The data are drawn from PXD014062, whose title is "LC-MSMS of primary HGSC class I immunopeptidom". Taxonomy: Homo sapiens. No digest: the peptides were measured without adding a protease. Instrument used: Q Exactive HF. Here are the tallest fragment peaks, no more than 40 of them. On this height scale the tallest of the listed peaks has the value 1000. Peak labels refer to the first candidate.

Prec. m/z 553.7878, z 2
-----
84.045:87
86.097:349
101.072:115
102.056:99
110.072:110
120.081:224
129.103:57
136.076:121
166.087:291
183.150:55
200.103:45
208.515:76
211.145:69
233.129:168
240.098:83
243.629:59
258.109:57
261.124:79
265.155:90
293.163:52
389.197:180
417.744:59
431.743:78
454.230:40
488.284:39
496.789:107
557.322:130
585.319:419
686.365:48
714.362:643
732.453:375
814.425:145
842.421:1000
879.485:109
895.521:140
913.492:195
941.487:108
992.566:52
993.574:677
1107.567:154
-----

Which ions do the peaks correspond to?
y1+ (166.087), y2+ (265.155), b3+ (389.197), b4++ (243.629), b5+ (585.319), b5++ (293.163), b6+ (714.362), b7+ (842.421), b8+ (941.487), a5+ (557.322), a6+ (686.365), a7+ (814.425), a8+ (913.492), internal EQ-H2O (240.098), internal EQ (258.109), internal PVEQ (454.230), imm. E-H2O (84.045), imm. Q (101.072), imm. E (102.056), imm. F (120.081)

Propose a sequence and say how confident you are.
RTMPVEQVF [0.99]

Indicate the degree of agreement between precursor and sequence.
The error is +1.8 ppm relative to the theoretical m/z of 553.7868.